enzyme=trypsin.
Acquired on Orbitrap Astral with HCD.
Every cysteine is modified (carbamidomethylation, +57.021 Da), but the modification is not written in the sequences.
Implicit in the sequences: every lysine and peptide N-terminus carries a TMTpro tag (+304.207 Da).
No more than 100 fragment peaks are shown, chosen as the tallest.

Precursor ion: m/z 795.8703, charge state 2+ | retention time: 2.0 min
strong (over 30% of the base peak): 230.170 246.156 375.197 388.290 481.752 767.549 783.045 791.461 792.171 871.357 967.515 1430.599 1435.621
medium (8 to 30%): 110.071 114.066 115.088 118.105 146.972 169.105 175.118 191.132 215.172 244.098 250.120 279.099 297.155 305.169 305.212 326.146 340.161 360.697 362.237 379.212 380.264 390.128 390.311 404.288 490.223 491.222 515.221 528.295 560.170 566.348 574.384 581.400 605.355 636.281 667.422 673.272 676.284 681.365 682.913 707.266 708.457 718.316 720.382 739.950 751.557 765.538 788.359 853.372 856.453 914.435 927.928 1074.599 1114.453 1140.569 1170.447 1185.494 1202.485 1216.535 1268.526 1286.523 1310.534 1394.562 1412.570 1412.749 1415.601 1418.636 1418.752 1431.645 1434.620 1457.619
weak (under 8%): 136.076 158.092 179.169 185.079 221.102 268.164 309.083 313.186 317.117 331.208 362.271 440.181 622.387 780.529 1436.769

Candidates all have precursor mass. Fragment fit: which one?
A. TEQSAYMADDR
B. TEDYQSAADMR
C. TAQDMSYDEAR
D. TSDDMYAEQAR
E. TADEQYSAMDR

Best fit: C
For the b and y ions, the match counts are 2 for A, 2 for B, 8 for C, 3 for D and 3 for E.

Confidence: very high, 99%
Peak identities: 136.076 -> Imm-Y; 158.092 -> y1-NH3; 175.118 -> y1; 246.156 -> y2; 305.212 -> intact tag; 375.197 -> y3; 490.223 -> y4; 605.355 -> b3; 720.382 -> b4; 871.357 -> y7; 1216.535 -> b8